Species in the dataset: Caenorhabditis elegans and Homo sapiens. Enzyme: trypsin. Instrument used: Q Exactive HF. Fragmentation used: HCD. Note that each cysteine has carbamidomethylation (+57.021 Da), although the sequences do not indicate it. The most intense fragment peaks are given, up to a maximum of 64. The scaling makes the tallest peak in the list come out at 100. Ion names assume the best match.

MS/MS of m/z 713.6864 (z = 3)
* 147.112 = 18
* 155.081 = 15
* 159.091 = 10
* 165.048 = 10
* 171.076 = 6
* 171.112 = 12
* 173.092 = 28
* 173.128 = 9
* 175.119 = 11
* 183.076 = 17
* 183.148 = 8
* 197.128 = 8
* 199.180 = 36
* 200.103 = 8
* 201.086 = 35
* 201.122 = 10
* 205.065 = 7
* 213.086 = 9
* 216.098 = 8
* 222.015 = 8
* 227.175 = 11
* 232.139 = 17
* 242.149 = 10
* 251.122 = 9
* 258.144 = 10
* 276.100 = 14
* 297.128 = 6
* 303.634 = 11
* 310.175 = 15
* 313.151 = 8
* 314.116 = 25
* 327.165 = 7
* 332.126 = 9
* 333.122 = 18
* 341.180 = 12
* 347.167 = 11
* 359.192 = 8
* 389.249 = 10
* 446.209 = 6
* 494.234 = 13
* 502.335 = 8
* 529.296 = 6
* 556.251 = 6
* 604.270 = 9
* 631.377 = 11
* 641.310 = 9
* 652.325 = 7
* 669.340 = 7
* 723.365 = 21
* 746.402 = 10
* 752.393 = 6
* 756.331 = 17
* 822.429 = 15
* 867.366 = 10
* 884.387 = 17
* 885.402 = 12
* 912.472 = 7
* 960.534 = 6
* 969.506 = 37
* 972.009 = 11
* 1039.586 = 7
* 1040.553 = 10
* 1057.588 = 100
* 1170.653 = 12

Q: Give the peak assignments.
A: y1 147.112, a2 173.092, b2-H2O 183.076, b2 201.086, SAG internal 216.098, AGM(ox) internal 276.100, b3-H2O 314.116, b3 332.126, GM(ox)Q internal 333.122, y3 389.249, GM(ox)QL internal 446.209, y4 502.335, y9++ 529.296, y5 631.377, PTLDEI internal 669.340, y6 746.402, y8 960.534, y9-NH3 1040.553, y9 1057.588

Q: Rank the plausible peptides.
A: EAMFSAGM(ox)QLPTLDEINKK
Confidence in the match: high, 99%
Alternative assignments: nothing close

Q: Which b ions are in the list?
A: b2 and b3.

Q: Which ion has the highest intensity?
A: The signal at m/z 1057.588 corresponds to y9, namely the last 9 residues (PTLDEINKK), charge 1+.

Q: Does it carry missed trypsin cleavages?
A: 1 found, after K18.

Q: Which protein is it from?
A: RNA polymerase-associated protein RTF1 homolog (RTF1, Q92541, Homo sapiens), residues 457 to 475.